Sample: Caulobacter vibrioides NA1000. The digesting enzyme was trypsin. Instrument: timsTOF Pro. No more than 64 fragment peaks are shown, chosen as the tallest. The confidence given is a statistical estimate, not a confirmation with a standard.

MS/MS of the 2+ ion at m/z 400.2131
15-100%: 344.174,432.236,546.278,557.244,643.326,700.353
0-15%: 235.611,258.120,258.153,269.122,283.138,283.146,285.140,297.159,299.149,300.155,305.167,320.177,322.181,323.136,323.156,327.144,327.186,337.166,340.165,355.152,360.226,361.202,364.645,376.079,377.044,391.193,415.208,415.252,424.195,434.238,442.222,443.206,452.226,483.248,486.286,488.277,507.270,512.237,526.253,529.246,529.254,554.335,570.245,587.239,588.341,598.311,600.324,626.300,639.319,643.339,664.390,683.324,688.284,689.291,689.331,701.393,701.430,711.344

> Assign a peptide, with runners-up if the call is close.
VGPNAWR, secure, 99%

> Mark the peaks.
| m/z | ion |
|---|---|
| 283.14 | int. PNA |
| 344.17 | y2-NH3 |
| 361.20 | y2 |
| 415.21 | y3-NH3 |
| 432.24 | y3 |
| 529.25 | y4-NH3 |
| 546.28 | y4 |
| 626.30 | y5-NH3 |
| 643.33 | y5 |
| 683.32 | y6-NH3 |
| 700.35 | y6 |

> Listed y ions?
y2, y3, y4, y5 and y6.

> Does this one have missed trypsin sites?
No.